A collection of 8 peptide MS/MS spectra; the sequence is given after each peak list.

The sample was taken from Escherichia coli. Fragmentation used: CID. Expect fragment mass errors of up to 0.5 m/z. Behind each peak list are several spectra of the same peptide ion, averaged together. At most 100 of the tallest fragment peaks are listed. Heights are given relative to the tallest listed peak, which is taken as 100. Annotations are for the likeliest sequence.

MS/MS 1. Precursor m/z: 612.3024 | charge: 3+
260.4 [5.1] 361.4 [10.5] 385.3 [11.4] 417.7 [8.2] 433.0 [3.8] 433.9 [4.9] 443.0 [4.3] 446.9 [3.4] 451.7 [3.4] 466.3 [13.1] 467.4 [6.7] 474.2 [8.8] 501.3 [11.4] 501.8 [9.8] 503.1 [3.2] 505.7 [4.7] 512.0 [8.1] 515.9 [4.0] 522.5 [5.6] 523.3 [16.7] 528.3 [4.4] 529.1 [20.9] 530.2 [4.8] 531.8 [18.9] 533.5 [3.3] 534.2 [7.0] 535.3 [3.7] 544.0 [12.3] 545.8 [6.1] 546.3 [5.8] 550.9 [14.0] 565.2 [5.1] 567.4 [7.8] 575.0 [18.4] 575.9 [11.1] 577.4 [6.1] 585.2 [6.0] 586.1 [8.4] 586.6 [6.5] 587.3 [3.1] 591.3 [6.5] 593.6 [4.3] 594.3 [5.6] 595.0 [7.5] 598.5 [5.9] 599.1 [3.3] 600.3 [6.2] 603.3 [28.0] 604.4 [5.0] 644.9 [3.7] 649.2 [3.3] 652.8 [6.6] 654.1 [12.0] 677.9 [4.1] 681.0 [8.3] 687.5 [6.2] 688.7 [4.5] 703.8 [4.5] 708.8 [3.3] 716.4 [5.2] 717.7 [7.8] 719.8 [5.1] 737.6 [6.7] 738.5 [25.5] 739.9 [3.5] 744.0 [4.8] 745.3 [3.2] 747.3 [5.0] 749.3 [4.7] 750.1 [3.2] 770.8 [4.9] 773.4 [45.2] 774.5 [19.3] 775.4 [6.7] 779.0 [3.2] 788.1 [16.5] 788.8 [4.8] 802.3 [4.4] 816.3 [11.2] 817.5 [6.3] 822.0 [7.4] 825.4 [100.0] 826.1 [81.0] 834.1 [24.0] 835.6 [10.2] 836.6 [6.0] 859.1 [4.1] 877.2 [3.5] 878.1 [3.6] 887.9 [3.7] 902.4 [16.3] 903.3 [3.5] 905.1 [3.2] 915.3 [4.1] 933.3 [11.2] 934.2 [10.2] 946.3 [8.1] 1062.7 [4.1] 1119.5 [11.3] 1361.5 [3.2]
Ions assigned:
m/z 474.2: y4
m/z 603.3: y5 +E
m/z 716.4: y6 +I
m/z 773.4: y7 +G
m/z 902.4: y8 +E
m/z 451.7: y8²⁺
m/z 501.3: y9²⁺ +V
m/z 575.0: y10²⁺ +M[+15.9949]
m/z 654.1: y12²⁺ +SA
m/z 825.4: y15²⁺ +PDM
m/z 529.1: b5
m/z 834.1: b8 +SAM[+15.9949]
m/z 417.7: b8²⁺
m/z 933.3: b9 +V
m/z 531.8: b10²⁺ +E
m/z 1119.5: b11 +G
m/z 1361.5: b13 +IE
m/z 788.1: b15²⁺ +LT
m/z 599.1: b6-NH3
m/z 915.3: b9-H2O
m/z 816.3: y15-H2O²⁺ or b8-H2O
m/z 530.2: b5 M+1
m/z 604.4: y5 M+1
m/z 774.5: y7 M+1
m/z 903.3: y8 M+1
First choice: ANPDMSAM[+15.9949]VEGIELTLK (99%)
Calculated mass: 1833.8852 Da

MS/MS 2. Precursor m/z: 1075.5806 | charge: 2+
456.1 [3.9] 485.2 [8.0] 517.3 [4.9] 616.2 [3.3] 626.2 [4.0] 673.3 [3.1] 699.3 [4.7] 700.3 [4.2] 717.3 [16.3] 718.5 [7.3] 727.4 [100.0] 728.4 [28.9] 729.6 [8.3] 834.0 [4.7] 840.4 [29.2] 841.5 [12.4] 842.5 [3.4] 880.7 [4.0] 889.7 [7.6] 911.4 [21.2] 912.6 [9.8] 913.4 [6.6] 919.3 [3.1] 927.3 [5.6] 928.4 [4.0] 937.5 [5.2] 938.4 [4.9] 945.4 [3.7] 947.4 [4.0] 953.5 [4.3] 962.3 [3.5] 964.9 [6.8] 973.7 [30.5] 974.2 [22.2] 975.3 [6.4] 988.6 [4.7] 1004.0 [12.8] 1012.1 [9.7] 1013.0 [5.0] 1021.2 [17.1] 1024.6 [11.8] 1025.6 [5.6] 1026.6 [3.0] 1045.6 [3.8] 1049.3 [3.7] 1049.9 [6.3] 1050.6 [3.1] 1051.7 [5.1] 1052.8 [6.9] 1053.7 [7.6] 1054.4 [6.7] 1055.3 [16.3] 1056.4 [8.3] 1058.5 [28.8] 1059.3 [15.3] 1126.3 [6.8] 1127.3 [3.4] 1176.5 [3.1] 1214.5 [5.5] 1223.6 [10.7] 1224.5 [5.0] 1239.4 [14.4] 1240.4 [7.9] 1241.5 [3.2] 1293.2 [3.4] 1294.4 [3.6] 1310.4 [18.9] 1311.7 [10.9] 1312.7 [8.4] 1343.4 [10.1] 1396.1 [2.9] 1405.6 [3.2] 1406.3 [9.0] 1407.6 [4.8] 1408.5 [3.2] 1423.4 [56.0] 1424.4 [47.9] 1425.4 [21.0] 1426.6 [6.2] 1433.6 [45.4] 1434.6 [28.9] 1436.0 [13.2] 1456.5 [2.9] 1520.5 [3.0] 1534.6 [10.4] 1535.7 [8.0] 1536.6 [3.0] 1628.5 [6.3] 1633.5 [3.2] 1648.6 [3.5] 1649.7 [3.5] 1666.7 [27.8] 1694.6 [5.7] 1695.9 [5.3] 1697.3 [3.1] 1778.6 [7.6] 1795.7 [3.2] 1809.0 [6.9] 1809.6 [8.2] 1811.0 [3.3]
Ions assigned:
m/z 517.3: y5
m/z 727.4: y7 +PL
m/z 840.4: y8 +L
m/z 911.4: y9 +A
m/z 1024.6: y10 +L
m/z 1223.6: y12 +QA
m/z 1433.6: y14 +PI
m/z 1534.6: y15 +T
m/z 1809.0: y17 +NC[+57.0215]
m/z 973.7: y18²⁺ +H
m/z 456.1: b4
m/z 616.2: b5 +C[+57.0215]
m/z 927.3: b8 +TPI
m/z 1055.3: b9 +Q
m/z 1126.3: b10 +A
m/z 1239.4: b11 +L
m/z 1310.4: b12 +A
m/z 1423.4: b13 +L
m/z 1520.5: b14 +P
m/z 1405.6: b13-H2O
m/z 717.3: b6 or y14²⁺
m/z 728.4: y7 M+1
m/z 841.5: y8 M+1
m/z 912.6: y9 M+1
m/z 928.4: b8 M+1
m/z 1025.6: y10 M+1
m/z 1056.4: b9 M+1
m/z 1127.3: b10 M+1
m/z 1224.5: y12 M+1
m/z 1240.4: b11 M+1
m/z 1424.4: b13 M+1
m/z 1434.6: y14 M+1
m/z 1535.7: y15 M+1
First choice: GFHNC[+57.0215]TPIQALALPLTLAGR (99%)
Calculated mass: 2149.1466 Da

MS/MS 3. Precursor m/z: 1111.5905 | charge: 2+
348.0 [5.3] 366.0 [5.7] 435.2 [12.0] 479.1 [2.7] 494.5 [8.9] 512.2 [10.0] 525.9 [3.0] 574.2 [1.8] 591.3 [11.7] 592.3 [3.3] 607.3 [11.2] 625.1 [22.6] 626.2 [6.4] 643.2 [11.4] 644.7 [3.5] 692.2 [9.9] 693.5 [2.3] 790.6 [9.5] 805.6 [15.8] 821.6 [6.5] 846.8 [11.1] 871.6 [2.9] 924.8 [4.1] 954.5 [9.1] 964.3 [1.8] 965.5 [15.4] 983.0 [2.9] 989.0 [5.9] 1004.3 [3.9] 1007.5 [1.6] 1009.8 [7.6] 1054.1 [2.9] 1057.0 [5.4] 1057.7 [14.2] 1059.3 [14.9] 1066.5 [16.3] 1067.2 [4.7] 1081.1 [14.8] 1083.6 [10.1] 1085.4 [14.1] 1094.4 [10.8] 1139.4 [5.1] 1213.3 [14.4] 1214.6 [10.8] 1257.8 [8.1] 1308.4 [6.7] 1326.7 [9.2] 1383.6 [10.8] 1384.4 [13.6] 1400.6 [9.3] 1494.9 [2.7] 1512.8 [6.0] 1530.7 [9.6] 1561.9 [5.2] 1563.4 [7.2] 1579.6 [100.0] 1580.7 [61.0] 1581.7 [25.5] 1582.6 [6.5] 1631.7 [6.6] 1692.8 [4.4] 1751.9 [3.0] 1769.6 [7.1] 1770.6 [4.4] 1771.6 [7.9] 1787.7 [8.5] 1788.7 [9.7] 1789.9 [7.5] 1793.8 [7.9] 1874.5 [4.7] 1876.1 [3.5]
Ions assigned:
m/z 348.0: y4
m/z 435.2: y5 +S
m/z 591.3: y7 +GV
m/z 692.2: y8 +T
m/z 805.6: y9 +I
m/z 965.5: y10 +C[+57.0215]
m/z 1066.5: y11 +T
m/z 1213.3: y12 +F
m/z 607.3: y12²⁺
m/z 1326.7: y13 +L
m/z 1383.6: y14 +G
m/z 1579.6: y16 +PV
m/z 790.6: y16²⁺
m/z 1692.8: y17 +L
m/z 846.8: y17²⁺
m/z 1793.8: y18 +T
m/z 954.5: y19²⁺ +L
m/z 1054.1: y21²⁺ +VT
m/z 643.2: b6
m/z 1257.8: b12
m/z 1530.7: b14 +C[+57.0215]I
m/z 1631.7: b15 +T
m/z 1787.7: b17 +GV
m/z 574.2: y7-NH3
m/z 1561.9: y16-H2O
m/z 512.2: b5-H2O
m/z 821.6: b8-H2O
m/z 1512.8: b14-H2O
m/z 592.3: y7 M+1
m/z 1580.7: y16 M+1
m/z 1788.7: b17 M+1
First choice: DVTLTLPVGLFTC[+57.0215]ITGVSGSGK (99%)
Calculated mass: 2221.1664 Da

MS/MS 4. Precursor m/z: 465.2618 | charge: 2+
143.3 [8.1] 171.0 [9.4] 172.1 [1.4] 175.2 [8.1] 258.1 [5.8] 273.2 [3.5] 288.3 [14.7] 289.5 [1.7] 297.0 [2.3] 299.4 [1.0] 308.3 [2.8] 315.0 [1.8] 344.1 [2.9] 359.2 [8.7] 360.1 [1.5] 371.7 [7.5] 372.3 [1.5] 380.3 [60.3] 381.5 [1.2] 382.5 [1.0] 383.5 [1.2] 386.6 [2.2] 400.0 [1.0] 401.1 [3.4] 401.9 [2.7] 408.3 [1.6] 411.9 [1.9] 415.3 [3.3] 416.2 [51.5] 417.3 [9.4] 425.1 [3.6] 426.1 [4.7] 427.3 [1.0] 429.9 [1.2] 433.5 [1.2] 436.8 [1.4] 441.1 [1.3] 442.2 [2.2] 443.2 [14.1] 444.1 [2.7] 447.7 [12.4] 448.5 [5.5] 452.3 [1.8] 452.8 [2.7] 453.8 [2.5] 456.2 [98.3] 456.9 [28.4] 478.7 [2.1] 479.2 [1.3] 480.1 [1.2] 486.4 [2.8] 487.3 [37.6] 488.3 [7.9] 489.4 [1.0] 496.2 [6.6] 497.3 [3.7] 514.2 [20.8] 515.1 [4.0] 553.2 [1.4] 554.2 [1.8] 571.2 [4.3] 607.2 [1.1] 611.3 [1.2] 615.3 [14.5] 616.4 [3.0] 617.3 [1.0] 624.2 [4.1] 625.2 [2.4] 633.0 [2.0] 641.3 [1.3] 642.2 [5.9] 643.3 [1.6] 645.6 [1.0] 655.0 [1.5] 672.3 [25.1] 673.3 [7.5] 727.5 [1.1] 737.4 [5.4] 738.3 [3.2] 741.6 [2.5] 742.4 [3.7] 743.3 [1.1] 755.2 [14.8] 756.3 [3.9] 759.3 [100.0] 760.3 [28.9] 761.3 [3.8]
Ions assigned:
m/z 175.2: y1 +R
m/z 288.3: y2 +I
m/z 359.2: y3 +A
m/z 416.2: y4 +G
m/z 487.3: y5 +A
m/z 615.3: y6 +Q
m/z 672.3: y7 +G
m/z 759.3: y8 +S
m/z 380.3: y8²⁺
m/z 171.0: b2 +GI
m/z 258.1: b3 +S
m/z 443.2: b5 +GQ
m/z 514.2: b6 +A
m/z 571.2: b7 +G
m/z 642.2: b8 +A
m/z 755.2: b9 +I
m/z 742.4: y8-NH3
m/z 425.1: b5-H2O
m/z 426.1: b5-NH3
m/z 496.2: b6-H2O
m/z 624.2: b8-H2O
m/z 737.4: b9-H2O
m/z 456.2: p-H2O²⁺
m/z 360.1: y3 M+1
m/z 417.3: y4 M+1
m/z 427.3: b5-NH3 M+1
m/z 444.1: b5 M+1
m/z 488.3: y5 M+1
m/z 515.1: b6 M+1
m/z 616.4: y6 M+1
m/z 643.3: b8 M+1
m/z 673.3: y7 M+1
m/z 743.3: y8-NH3 M+1
m/z 756.3: b9 M+1
m/z 760.3: y8 M+1
First choice: GISGQAGAIR (99%)
Calculated mass: 928.5090 Da

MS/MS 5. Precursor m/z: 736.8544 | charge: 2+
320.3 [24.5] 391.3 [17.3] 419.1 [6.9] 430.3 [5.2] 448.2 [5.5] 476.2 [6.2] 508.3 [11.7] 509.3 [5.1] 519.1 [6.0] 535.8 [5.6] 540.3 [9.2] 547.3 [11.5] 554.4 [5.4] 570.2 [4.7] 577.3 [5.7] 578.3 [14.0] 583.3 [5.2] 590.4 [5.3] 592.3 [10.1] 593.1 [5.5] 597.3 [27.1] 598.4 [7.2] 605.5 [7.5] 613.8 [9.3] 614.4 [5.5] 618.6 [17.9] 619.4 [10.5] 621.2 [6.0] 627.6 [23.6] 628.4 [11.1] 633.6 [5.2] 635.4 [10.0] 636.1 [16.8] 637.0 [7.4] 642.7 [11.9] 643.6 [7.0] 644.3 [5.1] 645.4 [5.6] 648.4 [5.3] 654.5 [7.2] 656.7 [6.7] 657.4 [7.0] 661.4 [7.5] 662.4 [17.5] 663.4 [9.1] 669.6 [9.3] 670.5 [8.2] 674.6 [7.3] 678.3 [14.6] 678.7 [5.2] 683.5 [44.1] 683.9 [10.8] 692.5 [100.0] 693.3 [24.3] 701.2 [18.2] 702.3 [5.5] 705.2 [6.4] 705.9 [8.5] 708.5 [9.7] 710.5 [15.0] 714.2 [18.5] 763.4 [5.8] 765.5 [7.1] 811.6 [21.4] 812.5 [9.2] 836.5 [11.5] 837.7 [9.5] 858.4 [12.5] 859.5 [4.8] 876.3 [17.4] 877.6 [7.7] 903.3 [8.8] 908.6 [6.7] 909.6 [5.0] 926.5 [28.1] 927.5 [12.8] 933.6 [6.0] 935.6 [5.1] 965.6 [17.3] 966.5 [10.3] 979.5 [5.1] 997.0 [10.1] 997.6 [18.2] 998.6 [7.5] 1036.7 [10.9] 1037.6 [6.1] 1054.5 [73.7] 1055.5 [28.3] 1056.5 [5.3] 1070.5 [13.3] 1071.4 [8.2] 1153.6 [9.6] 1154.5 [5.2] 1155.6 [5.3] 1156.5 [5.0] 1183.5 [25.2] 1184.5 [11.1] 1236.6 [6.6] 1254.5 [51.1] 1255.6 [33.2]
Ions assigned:
m/z 540.3: y5
m/z 597.3: y6 +G
m/z 710.5: y7 +L
m/z 811.6: y8 +T
m/z 926.5: y9 +D
m/z 997.6: y10 +A
m/z 1054.5: y11 +G
m/z 1153.6: y12 +V
m/z 320.3: b3 +FGD
m/z 419.1: b4 +V
m/z 476.2: b5 +G
m/z 547.3: b6 +A
m/z 662.4: b7 +D
m/z 763.4: b8 +T
m/z 876.3: b9 +L
m/z 933.6: b10 +G
m/z 1070.5: b11 +H
m/z 1183.5: b12 +I
m/z 1254.5: b13 +A
m/z 692.5: b14²⁺ +E
m/z 908.6: y9-H2O
m/z 979.5: y10-H2O
m/z 644.3: b7-H2O
m/z 858.4: b9-H2O
m/z 1236.6: b13-H2O
m/z 683.5: b14-H2O²⁺
m/z 391.3: a4
m/z 448.2: a5
m/z 598.4: y6 M+1
m/z 663.4: b7 M+1
m/z 812.5: y8 M+1
m/z 859.5: b9-H2O M+1
m/z 909.6: y9-H2O M+1
m/z 927.5: y9 M+1
m/z 998.6: y10 M+1
m/z 1055.5: y11 M+1
m/z 1071.4: b11 M+1
m/z 1154.5: y12 M+1
m/z 1184.5: b12 M+1
m/z 1255.6: b13 M+1
First choice: FGDVGADTLGHIAEA (99%)
Calculated mass: 1471.6943 Da

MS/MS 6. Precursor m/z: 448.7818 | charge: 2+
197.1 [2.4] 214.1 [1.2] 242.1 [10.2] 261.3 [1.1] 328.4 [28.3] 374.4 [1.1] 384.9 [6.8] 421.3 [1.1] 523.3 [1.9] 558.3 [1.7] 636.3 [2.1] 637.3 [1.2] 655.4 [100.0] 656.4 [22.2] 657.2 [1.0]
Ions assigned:
m/z 655.4: y6
m/z 328.4: y6²⁺
m/z 384.9: y7²⁺ +I
m/z 242.1: b3 +AGI
m/z 523.3: b6 +PLA
m/z 636.3: b7 +L
m/z 214.1: a3
m/z 656.4: y6 M+1
First choice: AGIPLALNK (99%)
Calculated mass: 895.5491 Da

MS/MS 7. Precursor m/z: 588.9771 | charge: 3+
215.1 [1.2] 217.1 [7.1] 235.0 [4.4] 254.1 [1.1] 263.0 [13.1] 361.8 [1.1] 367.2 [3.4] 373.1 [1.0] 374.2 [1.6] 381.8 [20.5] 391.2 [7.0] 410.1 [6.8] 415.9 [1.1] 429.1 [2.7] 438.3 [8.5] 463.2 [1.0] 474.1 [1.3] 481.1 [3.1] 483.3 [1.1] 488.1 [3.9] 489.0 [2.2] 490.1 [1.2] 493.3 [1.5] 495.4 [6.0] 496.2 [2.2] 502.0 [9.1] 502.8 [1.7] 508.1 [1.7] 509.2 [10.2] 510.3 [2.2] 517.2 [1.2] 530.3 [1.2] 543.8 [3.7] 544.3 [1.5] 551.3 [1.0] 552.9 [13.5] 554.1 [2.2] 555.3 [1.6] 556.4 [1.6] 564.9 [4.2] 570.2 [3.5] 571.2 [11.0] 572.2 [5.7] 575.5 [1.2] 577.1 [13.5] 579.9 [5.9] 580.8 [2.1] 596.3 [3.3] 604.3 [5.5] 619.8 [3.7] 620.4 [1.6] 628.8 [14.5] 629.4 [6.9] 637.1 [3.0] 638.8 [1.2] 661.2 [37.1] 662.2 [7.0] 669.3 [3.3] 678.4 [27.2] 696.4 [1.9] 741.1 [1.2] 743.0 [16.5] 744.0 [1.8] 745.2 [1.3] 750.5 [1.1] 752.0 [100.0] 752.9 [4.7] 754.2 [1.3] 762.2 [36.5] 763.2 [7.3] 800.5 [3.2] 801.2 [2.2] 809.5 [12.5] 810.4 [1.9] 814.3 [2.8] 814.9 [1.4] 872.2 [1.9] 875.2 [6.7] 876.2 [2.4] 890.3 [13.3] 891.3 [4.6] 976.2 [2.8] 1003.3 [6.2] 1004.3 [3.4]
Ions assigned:
m/z 604.3: y5
m/z 661.2: y6 +G
m/z 762.2: y7 +T
m/z 381.8: y7²⁺
m/z 875.2: y8 +I
m/z 438.3: y8²⁺
m/z 564.9: y11²⁺ +PGV
m/z 628.8: y12²⁺ +K
m/z 678.4: y13²⁺ +V
m/z 752.0: y14²⁺ +F
m/z 809.5: y15²⁺ +D
m/z 263.0: b2 +FD
m/z 410.1: b3 +F
m/z 509.2: b4 +V
m/z 637.1: b5 +K
m/z 890.3: b8 +PGV
m/z 1003.3: b9 +I
m/z 552.9: b10²⁺ +T
m/z 743.0: y14-H2O²⁺
m/z 235.0: a2
m/z 502.0: b9²⁺ or y14³⁺
m/z 510.3: b4 M+1
m/z 662.2: y6 M+1
m/z 763.2: y7 M+1
m/z 876.2: y8 M+1
m/z 891.3: b8 M+1
m/z 1004.3: b9 M+1
First choice: FDFVKPGVITGDDVQK (99%)
Calculated mass: 1763.9094 Da

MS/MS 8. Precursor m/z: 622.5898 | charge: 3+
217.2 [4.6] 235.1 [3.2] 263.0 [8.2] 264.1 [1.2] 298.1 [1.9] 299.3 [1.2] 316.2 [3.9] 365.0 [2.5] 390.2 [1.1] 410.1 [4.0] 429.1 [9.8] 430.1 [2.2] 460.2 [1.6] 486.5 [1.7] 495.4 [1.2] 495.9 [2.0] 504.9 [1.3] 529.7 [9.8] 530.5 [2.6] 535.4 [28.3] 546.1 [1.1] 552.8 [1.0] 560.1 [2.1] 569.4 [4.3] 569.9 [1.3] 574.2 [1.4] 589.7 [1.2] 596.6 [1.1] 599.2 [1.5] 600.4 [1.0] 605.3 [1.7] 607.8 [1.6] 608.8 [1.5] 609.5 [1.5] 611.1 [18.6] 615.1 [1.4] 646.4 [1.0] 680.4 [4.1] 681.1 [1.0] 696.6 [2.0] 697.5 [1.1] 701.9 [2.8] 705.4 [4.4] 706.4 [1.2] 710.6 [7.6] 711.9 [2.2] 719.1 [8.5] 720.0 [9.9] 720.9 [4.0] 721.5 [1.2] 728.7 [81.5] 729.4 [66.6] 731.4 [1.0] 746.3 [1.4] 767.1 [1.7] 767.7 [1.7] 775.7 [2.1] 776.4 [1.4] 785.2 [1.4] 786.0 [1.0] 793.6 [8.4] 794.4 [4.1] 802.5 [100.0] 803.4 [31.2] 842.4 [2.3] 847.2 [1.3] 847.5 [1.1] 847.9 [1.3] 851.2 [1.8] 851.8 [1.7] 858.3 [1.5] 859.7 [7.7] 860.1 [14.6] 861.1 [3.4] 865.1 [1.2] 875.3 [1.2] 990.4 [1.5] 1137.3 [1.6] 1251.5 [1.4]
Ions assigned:
m/z 316.2: y2 +C[+57.0215]H
m/z 429.1: y3 +L
m/z 729.4: y5 +NW
m/z 680.4: y10²⁺
m/z 728.7: y11²⁺ +P
m/z 802.5: y12²⁺ +F
m/z 535.4: y12³⁺
m/z 860.1: y13²⁺ +D
m/z 263.0: b2 +FD
m/z 410.1: b3 +F
m/z 569.4: b9²⁺
m/z 719.1: b11²⁺ +NW
m/z 775.7: b12²⁺ +L
m/z 560.1: b9-H2O²⁺
m/z 235.1: a2
m/z 793.6: y12-H2O²⁺ or y12-NH3²⁺
m/z 430.1: y3 M+1
First choice: FDFPDRDDENWLC[+57.0215]H (99%)
Calculated mass: 1864.7475 Da